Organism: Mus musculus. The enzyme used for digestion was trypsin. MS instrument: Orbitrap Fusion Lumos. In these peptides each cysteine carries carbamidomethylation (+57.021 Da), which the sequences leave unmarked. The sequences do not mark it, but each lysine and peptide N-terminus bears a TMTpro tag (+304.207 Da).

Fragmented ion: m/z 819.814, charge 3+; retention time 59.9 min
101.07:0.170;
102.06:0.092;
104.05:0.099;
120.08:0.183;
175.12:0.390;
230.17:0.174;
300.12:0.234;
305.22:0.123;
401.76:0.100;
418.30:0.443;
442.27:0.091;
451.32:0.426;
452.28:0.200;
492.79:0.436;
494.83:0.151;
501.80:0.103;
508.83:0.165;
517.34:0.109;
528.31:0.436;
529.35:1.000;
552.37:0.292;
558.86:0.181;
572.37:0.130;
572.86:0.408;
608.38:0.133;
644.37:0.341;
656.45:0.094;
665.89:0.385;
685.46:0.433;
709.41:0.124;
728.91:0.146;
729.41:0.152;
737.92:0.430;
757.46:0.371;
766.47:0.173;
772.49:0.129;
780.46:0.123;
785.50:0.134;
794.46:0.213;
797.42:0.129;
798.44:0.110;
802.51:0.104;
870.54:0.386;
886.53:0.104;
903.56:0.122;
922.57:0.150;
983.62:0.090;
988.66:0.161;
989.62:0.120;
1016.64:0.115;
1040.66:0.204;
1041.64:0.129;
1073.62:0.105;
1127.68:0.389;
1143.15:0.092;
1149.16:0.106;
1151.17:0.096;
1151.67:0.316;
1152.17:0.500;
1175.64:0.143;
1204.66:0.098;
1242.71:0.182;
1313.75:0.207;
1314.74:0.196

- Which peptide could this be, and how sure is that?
  1. RLVETLQADSGLLLDALVAR (good)

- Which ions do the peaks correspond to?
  [(175.12, "y(1)"), (529.35, "y(5)"), (644.37, "y(6)"), (757.46, "y(7)"), (870.54, "y(8)"), (983.62, "y(9)"), (1040.66, "y(10)"), (1127.68, "y(11)"), (1242.71, "y(12)"), (1313.75, "y(13)"), (802.51, "b(4)"), (401.76, "b(4)++"), (903.56, "b(5)"), (452.28, "b(5)++"), (1016.64, "b(6)"), (508.83, "b(6)++"), (572.86, "b(7)++"), (608.38, "b(8)++"), (665.89, "b(9)++"), (709.41, "b(10)++"), (737.92, "b(11)++"), (794.46, "b(12)++"), (656.45, "b(3)-NH3"), (886.53, "b(5)-NH3"), (728.91, "b(11)-H2O++"), (729.41, "b(11)-NH3++"), (988.66, "a(6)"), (101.07, "Imm-Q"), (102.06, "Imm-E"), (305.22, "intact tag")]

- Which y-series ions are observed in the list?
  y1, y5, y6, y7, y8, y9, y10, y11, y12 and y13.